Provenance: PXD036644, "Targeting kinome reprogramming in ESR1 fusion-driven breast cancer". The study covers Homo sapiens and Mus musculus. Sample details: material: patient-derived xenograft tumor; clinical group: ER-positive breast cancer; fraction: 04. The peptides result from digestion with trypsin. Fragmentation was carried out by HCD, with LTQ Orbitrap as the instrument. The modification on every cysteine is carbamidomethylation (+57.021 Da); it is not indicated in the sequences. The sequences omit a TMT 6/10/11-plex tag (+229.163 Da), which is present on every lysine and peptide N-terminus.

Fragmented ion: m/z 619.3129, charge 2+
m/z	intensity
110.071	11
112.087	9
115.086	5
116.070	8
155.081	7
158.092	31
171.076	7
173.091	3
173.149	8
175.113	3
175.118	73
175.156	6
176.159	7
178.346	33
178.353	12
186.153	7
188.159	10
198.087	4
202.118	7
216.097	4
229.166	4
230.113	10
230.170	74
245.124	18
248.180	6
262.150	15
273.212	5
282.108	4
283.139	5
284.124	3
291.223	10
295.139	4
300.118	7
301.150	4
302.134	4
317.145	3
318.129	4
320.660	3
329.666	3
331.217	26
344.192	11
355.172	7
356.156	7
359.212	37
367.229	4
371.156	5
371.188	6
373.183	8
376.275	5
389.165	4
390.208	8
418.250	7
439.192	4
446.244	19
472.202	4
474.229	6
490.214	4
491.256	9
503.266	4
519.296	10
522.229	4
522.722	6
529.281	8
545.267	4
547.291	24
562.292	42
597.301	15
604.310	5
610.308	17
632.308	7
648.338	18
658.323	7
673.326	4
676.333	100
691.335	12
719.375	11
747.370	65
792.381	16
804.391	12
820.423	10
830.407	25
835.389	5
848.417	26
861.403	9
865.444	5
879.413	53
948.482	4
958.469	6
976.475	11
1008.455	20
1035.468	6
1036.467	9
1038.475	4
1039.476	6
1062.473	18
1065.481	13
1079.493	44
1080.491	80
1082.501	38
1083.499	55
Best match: ESTEATQSR
Estimated confidence: 0.99
Elemental formula: C46[13C]4H85N14[15N]O21
Calculated monoisotopic mass: 1236.6149 Da
Error: -2.9 ppm
Intensity explained: 61%
Backbone bonds with an ion: 8 of 8
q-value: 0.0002
Observed mass: 1236.611 Da
Explained peaks:
immonium R-NH3: 112.087
int. AT-H2O: 155.081
y1-NH3: 158.092
int. AT: 173.091
y1: 175.118
int. QS-H2O: 198.087
int. TQ-CO: 202.118
int. QS: 216.097
int. TQ: 230.113
intact tag: 230.170
y2-NH3: 245.124
y2: 262.150
int. ATQ-H2O: 283.139
int. TEA-H2O: 284.124
int. STE-H2O: 300.118
int. ATQ: 301.150
int. TEA: 302.134
int. TQS: 317.145
int. STE: 318.129
a1: 331.217
b1: 359.212
y3-NH3: 373.183
int. STEA: 389.165
y3: 390.208
a2: 418.250
b2: 446.244
y4-NH3: 474.229
y4: 491.256
a3: 519.296
b3-H2O: 529.281
y5-NH3: 545.267
b3: 547.291
y5: 562.292
parent-H2O++: 610.308
a4: 648.338
b4-H2O: 658.323
y6-H2O: 673.326
b4: 676.333
y6: 691.335
a5: 719.375
b5: 747.370
y7: 792.381
a6: 820.423
b6-H2O: 830.407
b6: 848.417
y8-H2O: 861.403
y8: 879.413
a7: 948.482
b7-H2O: 958.469
b7: 976.475